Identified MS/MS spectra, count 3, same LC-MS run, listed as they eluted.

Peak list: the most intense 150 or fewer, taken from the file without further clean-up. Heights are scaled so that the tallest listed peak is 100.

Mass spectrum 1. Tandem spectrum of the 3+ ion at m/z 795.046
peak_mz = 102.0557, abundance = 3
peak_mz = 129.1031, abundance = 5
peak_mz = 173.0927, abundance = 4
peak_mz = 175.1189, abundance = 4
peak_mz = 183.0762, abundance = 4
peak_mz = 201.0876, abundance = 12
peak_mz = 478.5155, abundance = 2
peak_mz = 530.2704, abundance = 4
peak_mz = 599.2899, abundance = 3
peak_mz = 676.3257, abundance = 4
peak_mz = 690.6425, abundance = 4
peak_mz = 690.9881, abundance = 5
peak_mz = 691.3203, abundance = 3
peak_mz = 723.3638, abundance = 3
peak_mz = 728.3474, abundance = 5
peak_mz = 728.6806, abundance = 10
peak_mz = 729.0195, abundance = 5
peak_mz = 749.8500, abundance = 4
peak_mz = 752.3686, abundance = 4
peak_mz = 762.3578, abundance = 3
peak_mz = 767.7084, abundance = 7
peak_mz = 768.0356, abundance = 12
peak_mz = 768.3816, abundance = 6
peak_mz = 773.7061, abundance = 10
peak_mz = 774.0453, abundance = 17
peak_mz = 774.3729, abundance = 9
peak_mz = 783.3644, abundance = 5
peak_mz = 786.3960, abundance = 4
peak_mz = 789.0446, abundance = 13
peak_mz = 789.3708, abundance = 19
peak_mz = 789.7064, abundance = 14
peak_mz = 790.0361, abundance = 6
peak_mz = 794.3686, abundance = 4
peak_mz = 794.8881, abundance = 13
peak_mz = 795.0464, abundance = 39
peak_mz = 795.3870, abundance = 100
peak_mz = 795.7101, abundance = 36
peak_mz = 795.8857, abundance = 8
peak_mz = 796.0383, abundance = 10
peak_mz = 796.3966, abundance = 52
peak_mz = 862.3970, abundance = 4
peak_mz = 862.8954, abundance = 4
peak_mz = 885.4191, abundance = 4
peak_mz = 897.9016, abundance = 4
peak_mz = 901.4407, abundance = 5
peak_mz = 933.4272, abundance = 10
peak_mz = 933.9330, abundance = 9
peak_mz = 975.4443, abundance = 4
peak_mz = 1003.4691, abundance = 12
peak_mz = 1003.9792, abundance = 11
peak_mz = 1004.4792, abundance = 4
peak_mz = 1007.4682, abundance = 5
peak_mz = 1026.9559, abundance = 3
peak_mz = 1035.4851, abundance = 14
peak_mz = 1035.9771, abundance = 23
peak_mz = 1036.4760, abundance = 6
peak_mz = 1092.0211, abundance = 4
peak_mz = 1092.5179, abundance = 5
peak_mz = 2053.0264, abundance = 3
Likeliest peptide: EALGFAAHRDEATEYKNM(+15.99)SAR
Confidence: 90%
Not ruled out: none in contention
Mods: oxidation on M18; Calculated monoisotopic mass: 2382.1023 Da; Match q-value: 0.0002; Species: Acididesulfobacillus acetoxydans
Identified fragments: 175.1189 = y1, 885.4191 = y7, 862.3970 = y14++, 897.9016 = y15++, 933.4272 = y16++, 1035.4851 = y18++, 1092.0211 = y19++, 728.3474 = y19+++, 201.0876 = b2, 599.2899 = b11++, 749.8500 = b14++, 530.2704 = y5-CH4SO, 1026.9559 = y18-NH3++, 183.0762 = b2-H2O, 676.3257 = b13-H2O++, 102.0557 = a1, 173.0927 = a2, 773.7061 = parent-CH4SO+++, 789.0446 = parent-H2O+++, 795.0464 = parent+++, 728.6806 = y19+++ M+1, 729.0195 = y19+++ M+2, 774.0453 = parent-CH4SO+++ M+1, 774.3729 = parent-CH4SO+++ M+2, 795.3870 = parent+++ M+1, 862.8954 = y14++ M+1, 933.9330 = y16++ M+1, 1092.5179 = y19++ M+1

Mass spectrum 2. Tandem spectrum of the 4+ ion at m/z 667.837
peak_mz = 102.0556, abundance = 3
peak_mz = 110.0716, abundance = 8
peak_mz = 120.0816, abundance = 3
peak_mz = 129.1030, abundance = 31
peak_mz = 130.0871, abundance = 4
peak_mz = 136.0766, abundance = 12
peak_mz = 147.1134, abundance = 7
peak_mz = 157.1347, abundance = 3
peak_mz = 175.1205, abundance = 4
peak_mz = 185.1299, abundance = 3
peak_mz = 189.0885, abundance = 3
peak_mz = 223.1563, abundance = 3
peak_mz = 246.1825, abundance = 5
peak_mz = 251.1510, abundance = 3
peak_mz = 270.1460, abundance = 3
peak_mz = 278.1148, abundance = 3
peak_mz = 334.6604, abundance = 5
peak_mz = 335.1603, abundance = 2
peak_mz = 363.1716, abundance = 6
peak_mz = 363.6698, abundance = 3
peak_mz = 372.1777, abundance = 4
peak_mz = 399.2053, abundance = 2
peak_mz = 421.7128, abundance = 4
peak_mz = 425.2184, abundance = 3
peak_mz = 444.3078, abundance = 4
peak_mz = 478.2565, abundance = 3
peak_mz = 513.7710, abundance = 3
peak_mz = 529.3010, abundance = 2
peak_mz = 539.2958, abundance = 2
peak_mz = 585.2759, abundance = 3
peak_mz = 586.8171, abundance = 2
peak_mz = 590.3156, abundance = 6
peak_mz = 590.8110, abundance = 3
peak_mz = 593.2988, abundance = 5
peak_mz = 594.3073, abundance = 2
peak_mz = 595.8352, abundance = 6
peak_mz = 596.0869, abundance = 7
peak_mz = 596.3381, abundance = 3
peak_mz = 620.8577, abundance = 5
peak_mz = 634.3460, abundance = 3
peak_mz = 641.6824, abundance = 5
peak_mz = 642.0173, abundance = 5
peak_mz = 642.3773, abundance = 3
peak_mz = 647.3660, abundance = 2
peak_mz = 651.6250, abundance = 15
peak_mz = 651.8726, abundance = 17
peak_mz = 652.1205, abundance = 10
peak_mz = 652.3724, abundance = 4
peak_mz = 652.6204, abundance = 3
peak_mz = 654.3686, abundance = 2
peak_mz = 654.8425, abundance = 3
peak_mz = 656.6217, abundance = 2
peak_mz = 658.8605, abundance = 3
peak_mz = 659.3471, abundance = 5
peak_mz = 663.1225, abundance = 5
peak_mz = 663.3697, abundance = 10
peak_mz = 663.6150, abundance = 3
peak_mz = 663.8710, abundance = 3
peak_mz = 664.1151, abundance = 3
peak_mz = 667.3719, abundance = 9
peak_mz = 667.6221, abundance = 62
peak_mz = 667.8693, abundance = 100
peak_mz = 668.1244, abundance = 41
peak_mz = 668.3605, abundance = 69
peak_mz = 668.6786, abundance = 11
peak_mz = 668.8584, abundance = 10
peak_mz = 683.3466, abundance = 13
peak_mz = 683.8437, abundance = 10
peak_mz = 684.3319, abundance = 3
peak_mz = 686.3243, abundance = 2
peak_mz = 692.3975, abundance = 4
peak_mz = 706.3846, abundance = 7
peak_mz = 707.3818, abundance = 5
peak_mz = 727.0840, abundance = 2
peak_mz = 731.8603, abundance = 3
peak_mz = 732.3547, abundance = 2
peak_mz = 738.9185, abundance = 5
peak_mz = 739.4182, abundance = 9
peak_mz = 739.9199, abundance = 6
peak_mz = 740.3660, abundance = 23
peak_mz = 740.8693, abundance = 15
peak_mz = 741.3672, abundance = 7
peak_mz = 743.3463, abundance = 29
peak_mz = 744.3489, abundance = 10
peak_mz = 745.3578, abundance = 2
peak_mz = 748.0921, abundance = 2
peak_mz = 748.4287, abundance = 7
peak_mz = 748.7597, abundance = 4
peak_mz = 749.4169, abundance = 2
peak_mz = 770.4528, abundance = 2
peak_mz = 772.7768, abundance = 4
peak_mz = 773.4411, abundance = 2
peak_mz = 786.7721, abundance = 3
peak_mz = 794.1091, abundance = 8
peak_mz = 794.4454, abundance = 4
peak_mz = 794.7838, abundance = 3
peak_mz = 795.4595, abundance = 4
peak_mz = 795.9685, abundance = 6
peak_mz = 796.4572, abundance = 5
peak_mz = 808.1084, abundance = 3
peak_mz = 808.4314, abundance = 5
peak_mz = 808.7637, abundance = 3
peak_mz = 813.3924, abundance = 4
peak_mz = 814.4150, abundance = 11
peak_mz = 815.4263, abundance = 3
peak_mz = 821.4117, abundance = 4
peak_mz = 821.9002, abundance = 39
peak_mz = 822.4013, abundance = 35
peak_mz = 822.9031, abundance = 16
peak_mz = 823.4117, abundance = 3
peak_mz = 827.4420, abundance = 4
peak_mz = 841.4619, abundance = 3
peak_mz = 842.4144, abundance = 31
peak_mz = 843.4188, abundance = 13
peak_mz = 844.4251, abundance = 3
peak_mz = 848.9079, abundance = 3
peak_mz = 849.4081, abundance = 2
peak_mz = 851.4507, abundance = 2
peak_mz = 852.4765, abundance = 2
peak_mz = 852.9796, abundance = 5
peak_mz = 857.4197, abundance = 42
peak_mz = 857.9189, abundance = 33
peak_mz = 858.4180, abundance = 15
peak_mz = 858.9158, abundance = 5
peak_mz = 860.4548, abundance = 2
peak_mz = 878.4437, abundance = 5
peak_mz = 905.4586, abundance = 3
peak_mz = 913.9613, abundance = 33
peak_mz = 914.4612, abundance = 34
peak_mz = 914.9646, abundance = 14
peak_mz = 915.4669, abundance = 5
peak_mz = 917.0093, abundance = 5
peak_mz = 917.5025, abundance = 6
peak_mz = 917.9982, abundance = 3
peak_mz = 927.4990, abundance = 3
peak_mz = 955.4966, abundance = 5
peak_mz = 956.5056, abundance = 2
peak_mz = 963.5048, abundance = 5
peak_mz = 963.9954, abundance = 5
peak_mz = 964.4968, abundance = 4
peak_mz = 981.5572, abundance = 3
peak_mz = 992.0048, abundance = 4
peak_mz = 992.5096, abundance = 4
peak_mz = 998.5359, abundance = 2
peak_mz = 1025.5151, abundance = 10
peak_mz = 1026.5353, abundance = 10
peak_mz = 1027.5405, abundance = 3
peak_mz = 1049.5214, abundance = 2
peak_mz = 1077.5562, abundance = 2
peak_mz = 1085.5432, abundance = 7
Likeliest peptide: RQGENTGVLAYNGELYNTEDLRR
Confidence: 99%
Not ruled out: none in contention
Mods: none; Calculated monoisotopic mass: 2667.3001 Da; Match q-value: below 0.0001; Species: Acididesulfobacillus acetoxydans
Identified fragments: 175.1205 = y1, 444.3078 = y3, 590.3156 = y9++, 654.8425 = y10++, 683.3466 = y11++, 740.3660 = y12++, 821.9002 = y13++, 857.4197 = y14++, 913.9613 = y15++, 963.5048 = y16++, 992.0048 = y17++, 585.2759 = b5, 686.3243 = b6, 743.3463 = b7, 372.1777 = b7++, 842.4144 = b8, 421.7128 = b8++, 955.4966 = b9, 478.2565 = b9++, 1026.5353 = b10, 513.7710 = b10++, 1049.5214 = y8-NH3, 731.8603 = y12-NH3++, 813.3924 = y13-NH3++, 848.9079 = y14-NH3++, 905.4586 = y15-NH3++, 334.6604 = b6-H2O++, 363.1716 = b7-H2O++, 157.1347 = LA-CO internal, 185.1299 = LA internal, 278.1148 = YN internal, 102.0556 = imm E, 136.0766 = imm Y, 335.1603 = b6-H2O++ M+1, 363.6698 = b7-H2O++ M+1, 683.8437 = y11++ M+1, 740.8693 = y12++ M+1, 741.3672 = y12++ M+2, 744.3489 = b7 M+1, 745.3578 = b7 M+2, 822.4013 = y13++ M+1, 822.9031 = y13++ M+2, 823.4117 = y13++ M+3, 843.4188 = b8 M+1, 844.4251 = b8 M+2, 849.4081 = y14-NH3++ M+1, 857.9189 = y14++ M+1, 858.4180 = y14++ M+2, 858.9158 = y14++ M+3, 914.4612 = y15++ M+1, 914.9646 = y15++ M+2, 915.4669 = y15++ M+3, 956.5056 = b9 M+1, 992.5096 = y17++ M+1, 1027.5405 = b10 M+1

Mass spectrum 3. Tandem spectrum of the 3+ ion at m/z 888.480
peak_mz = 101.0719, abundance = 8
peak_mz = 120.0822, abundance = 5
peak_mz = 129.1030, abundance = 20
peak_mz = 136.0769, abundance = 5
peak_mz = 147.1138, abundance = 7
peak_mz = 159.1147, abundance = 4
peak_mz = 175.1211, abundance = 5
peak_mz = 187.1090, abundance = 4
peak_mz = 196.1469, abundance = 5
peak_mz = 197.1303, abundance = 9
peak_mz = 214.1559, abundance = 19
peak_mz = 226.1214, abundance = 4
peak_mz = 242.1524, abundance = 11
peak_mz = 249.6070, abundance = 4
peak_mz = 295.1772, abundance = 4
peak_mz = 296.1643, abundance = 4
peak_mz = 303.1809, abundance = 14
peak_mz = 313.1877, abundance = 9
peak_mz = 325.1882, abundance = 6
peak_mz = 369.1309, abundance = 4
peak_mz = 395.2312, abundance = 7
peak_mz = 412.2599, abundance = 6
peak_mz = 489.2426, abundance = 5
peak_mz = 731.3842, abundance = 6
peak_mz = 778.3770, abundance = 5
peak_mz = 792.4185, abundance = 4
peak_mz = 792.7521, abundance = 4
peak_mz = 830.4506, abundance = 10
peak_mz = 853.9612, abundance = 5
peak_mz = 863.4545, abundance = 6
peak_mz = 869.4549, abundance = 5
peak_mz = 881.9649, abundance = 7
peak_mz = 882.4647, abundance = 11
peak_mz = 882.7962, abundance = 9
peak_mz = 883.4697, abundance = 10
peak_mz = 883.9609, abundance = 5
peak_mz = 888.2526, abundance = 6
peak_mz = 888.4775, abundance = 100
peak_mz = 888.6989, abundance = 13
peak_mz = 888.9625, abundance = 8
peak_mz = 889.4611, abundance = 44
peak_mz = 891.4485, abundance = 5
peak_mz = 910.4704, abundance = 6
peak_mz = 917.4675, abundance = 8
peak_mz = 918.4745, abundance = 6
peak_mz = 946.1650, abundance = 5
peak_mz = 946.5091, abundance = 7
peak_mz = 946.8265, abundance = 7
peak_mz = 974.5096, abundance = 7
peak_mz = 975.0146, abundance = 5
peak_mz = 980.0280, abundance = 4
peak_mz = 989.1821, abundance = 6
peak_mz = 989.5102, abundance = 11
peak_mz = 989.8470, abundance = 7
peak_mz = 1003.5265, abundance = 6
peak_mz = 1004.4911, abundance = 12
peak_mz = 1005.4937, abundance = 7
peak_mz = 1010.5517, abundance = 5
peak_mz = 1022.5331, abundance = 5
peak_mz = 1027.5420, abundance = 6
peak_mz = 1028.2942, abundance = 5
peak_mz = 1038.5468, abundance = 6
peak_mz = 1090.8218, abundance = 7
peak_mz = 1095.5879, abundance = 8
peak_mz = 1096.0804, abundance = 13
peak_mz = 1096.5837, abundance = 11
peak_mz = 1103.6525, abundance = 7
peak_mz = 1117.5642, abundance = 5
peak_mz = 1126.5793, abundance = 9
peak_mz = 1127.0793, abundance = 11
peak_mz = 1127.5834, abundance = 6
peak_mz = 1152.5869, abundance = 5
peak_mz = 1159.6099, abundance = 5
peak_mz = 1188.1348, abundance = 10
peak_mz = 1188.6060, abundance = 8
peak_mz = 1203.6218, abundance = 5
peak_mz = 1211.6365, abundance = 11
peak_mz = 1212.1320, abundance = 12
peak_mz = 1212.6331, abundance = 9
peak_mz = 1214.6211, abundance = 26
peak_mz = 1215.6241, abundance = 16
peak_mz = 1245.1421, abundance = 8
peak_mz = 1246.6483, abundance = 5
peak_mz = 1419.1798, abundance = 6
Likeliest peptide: QIAVFTGYAKEIQPLSWEIADQR
Confidence: 90%
Not ruled out: none in contention
Mods: none; Calculated monoisotopic mass: 2662.3755 Da; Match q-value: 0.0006; Species: Acididesulfobacillus acetoxydans
Identified fragments: 175.1211 = y1, 303.1809 = y2, 489.2426 = y4, 731.3842 = y6, 917.4675 = y7, 1004.4911 = y8, 1117.5642 = y9, 1214.6211 = y10, 1126.5793 = y19++, 1211.6365 = y21++, 242.1524 = b2, 313.1877 = b3, 412.2599 = b4, 830.4506 = b15++, 1245.1421 = b22++, 295.1772 = b3-H2O, 296.1643 = b3-NH3, 395.2312 = b4-NH3, 1022.5331 = b18-H2O++, 101.0719 = a1, 214.1559 = a2, 882.4647 = parent-H2O+++, 888.4775 = parent+++, 226.1214 = QP internal, 120.0822 = imm F, 136.0769 = imm Y, 882.7962 = parent-H2O+++ M+1, 918.4745 = y7 M+1, 1005.4937 = y8 M+1, 1127.0793 = y19++ M+1, 1127.5834 = y19++ M+2, 1212.1320 = y21++ M+1, 1212.6331 = y21++ M+2, 1215.6241 = y10 M+1

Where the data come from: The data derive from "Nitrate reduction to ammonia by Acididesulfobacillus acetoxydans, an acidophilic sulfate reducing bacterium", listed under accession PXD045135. Sample: Acididesulfobacillus acetoxydans. The sample: strain: DSM 29876; material: cells; medium: anoxic basal medium with glycerol and yeast extract; time: mid-exponential phase; treatment: sulfate as electron acceptor (20 mM sulfate). The protein sample was treated with trypsin for digestion. These are HCD spectra acquired on Orbitrap Exploris 480.